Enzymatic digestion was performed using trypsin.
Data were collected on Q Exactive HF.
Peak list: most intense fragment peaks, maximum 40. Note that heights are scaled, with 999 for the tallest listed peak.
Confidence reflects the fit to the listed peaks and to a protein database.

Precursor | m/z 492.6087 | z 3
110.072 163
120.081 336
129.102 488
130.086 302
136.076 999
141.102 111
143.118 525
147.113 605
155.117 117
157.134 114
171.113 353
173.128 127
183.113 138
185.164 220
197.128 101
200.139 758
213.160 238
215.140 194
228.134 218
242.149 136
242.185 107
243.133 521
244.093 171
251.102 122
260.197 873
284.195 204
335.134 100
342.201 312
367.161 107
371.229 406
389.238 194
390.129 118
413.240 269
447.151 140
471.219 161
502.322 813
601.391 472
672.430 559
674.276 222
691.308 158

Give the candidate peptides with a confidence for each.
NIENYGLAVLEIK
Match confidence: 0.99

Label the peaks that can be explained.
129.102 is y1-H2O, 130.086 is y1-NH3, 136.076 is imm. Y, 143.118 is internal-GL-CO, 147.113 is y1, 171.113 is internal-GL, 185.164 is internal-VL-CO, 200.139 is a2, 213.160 is internal-VL, 215.140 is internal-IE-CO, 228.134 is b2, 242.149 is internal-GLA, 242.185 is y2-H2O, 243.133 is internal-IE, 244.093 is internal-EN, 260.197 is y2, 284.195 is internal-LAV, 335.134 is internal-NYG, 342.201 is internal-VLE, 371.229 is y3-H2O, 389.238 is y3, 413.240 is internal-AVLE, 471.219 is b4, 502.322 is y4, 601.391 is y5, 672.430 is y6, 674.276 is b6-NH3, 691.308 is b6

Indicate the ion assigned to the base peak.
For m/z 136.076, the assignment is imm. Y: the immonium ion of tyrosine.